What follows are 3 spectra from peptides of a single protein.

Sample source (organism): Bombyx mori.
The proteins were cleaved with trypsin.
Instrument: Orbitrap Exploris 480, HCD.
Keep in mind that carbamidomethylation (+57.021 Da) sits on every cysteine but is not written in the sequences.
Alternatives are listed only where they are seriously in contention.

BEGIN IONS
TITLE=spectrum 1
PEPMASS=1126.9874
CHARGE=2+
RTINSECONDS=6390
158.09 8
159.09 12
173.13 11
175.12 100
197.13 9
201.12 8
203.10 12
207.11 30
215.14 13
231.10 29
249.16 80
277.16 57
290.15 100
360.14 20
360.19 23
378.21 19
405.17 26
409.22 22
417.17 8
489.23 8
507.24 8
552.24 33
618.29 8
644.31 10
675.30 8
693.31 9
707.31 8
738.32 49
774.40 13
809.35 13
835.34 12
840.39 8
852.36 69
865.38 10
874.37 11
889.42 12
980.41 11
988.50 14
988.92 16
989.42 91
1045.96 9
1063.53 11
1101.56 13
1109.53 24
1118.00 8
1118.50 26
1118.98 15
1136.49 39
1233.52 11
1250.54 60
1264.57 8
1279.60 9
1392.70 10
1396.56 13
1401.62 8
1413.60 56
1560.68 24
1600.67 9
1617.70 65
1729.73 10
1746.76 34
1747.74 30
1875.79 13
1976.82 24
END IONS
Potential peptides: {"YLTEEGFYNFHNWFDDR": 0.99}
Annotated peaks:
* 158.09 = y1-17
* 159.09 = imm. W
* 175.12 = y1
* 197.13 = internal LT-18
* 203.10 = internal TE-28
* 215.14 = internal LT
* 231.10 = internal TE
* 249.16 = a2
* 277.16 = b2
* 290.15 = y2
* 360.14 = internal TEE
* 360.19 = b3-18
* 378.21 = b3
* 405.17 = y3
* 489.23 = b4-18
* 507.24 = b4
* 552.24 = y4
* 618.29 = b5-18
* 675.30 = b6-18
* 693.31 = b6
* 707.31 = y10^2
* 738.32 = y5
* 809.35 = y12^2
* 835.34 = y6-17
* 840.39 = b7
* 852.36 = y6
* 980.41 = y15-17^2
* 988.92 = y15^2
* 989.42 = y7
* 1118.00 = prec-18^2
* 1136.49 = y8
* 1233.52 = y9-17
* 1250.54 = y9
* 1264.57 = b10
* 1396.56 = y10-17
* 1401.62 = b11
* 1413.60 = y10
* 1560.68 = y11
* 1600.67 = y12-17
* 1617.70 = y12
* 1729.73 = y13-17
* 1746.76 = y13
* 1875.79 = y14
* 1976.82 = y15

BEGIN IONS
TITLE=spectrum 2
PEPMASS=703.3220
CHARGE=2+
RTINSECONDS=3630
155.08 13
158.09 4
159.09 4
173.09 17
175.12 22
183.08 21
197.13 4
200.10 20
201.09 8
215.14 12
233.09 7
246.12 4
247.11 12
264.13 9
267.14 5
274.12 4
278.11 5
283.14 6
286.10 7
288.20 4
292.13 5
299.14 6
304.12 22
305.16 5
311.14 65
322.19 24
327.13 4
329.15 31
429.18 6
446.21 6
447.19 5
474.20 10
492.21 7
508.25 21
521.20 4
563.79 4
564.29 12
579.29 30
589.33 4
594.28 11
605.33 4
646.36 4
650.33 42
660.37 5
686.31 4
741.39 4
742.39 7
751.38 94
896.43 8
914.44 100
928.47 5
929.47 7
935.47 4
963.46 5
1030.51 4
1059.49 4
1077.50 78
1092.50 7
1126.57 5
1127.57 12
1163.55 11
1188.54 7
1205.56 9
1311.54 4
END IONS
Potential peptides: {"EAQYYTAAGEFR": 0.99}
Annotated peaks:
* 158.09 = y1-17
* 173.09 = a2
* 175.12 = y1
* 183.08 = b2-18
* 200.10 = internal AQ
* 201.09 = b2
* 264.13 = internal QY-28
* 292.13 = internal QY
* 299.14 = internal YY-28
* 305.16 = y2-17
* 311.14 = b3-18
* 322.19 = y2
* 327.13 = internal YY
* 329.15 = b3
* 474.20 = b4-18
* 492.21 = b4
* 508.25 = y4
* 579.29 = y5
* 594.28 = y10-18^2
* 650.33 = y6
* 751.38 = y7
* 896.43 = y8-18
* 914.44 = y8
* 1059.49 = y9-18
* 1077.50 = y9
* 1188.54 = y10-17
* 1205.56 = y10

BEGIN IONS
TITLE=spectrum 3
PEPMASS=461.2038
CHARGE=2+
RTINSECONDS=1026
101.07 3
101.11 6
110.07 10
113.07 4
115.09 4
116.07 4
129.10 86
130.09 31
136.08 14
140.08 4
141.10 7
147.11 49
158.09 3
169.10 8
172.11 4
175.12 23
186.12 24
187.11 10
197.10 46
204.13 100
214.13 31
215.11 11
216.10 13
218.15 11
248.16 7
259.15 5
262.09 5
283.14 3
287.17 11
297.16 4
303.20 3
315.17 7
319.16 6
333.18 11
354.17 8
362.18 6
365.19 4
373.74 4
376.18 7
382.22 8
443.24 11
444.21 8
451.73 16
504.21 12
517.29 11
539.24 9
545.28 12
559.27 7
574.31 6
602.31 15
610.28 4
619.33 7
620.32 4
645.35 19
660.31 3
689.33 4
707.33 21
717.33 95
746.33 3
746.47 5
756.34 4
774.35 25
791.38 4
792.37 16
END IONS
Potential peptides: {"M[+15.9949]NTPEDAK": 0.99}
Annotated peaks:
* 101.11 = imm. K
* 129.10 = y1-18
* 130.09 = y1-17
* 147.11 = y1
* 218.15 = y2
* 262.09 = b2
* 315.17 = y3-18
* 333.18 = y3
* 444.21 = y4-18
* 559.27 = y5
* 660.31 = y6
* 756.34 = y7-18
* 774.35 = y7

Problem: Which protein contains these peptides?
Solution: Dolichyl-diphosphooligosaccharide--protein glycosyltransferase subunit STT3A (101737095, A0A8R2AGQ2).

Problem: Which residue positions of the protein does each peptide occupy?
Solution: YLTEEGFYNFHNWFDDR (64-80), MNTPEDAK (519-526), EAQYYTAAGEFR (619-630).

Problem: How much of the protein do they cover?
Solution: Of the 707 residues in the protein, the peptides cover 37, or 5%.